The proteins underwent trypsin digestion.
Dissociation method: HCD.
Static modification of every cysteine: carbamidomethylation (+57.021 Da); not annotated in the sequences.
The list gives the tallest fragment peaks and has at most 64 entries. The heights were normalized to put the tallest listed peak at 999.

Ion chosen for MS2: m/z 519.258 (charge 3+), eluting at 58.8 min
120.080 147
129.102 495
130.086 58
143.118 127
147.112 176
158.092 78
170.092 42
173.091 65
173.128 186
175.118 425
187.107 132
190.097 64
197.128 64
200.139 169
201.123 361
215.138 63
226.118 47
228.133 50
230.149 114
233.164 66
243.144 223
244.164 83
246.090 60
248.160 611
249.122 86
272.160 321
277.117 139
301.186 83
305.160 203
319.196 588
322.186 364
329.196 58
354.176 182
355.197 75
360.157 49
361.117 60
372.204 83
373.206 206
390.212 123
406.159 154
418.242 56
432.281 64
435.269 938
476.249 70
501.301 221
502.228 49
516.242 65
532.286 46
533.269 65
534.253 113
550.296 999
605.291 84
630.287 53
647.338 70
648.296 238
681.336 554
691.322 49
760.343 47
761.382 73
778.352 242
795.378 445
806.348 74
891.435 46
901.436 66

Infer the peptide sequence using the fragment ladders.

The 3+ precursor ion, m/z 519.258, has neutral mass 1554.752 Da.

Beginning at water plus a proton (19.018), read the y ions from the C-terminus:
y1 175.118: +156.100 = R
y2 322.186: +147.068 = F
y3 435.269: +113.083 = L/I
y4 550.296: +115.027 = D
y5 681.336: +131.040 = M
y6 795.378: +114.042 = N
Last y ion to whole peptide (MH+): 760.38 = residues left unassigned

For the b series, read from the N-terminus and start from a proton (1.007):
b2 243.144: +242.137 = a gap that may be E + L/I, or K + N (this step gives no order)
b3 390.212: +147.068 = F
b5 648.296: +258.084 = perhaps E + E
b6 761.382: +113.086 = L/I

Reading, N- to C-terminus: [242.137]F[258.084]LNMDLFR (unresolved stretches are given as masses). I and L are not distinguished.

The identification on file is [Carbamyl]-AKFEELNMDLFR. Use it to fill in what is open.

242.137 = [Carbamyl]-AK (calculated 242.138)
258.084 = EE (calculated 258.085)
Total: 1554.750 Da calculated, 1554.752 Da from the precursor.

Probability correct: 0.99
Assignments:
* 175.118 = y1
* 322.186 = y2
* 435.269 = y3
* 550.296 = y4
* 681.336 = y5
* 795.378 = y6
* 243.144 = b2
* 390.212 = b3
* 648.296 = b5
* 761.382 = b6
* 691.322 = b11++
* 158.092 = y1-NH3
* 305.160 = y2-NH3
* 418.242 = y3-NH3
* 532.286 = y4-H2O
* 533.269 = y4-NH3
* 778.352 = y6-NH3
* 891.435 = y7-NH3
* 226.118 = b2-NH3
* 372.204 = b3-H2O
* 502.228 = b4-NH3
* 630.287 = b5-H2O
* 200.139 = internal LN-CO
* 228.133 = internal LN
* 246.090 = internal NM
* 249.122 = internal FE-CO
* 277.117 = internal FE
* 360.157 = internal MDL
* 361.117 = internal NMD
* 406.159 = internal FEE
* 534.253 = internal KFEE
* 120.080 = immonium F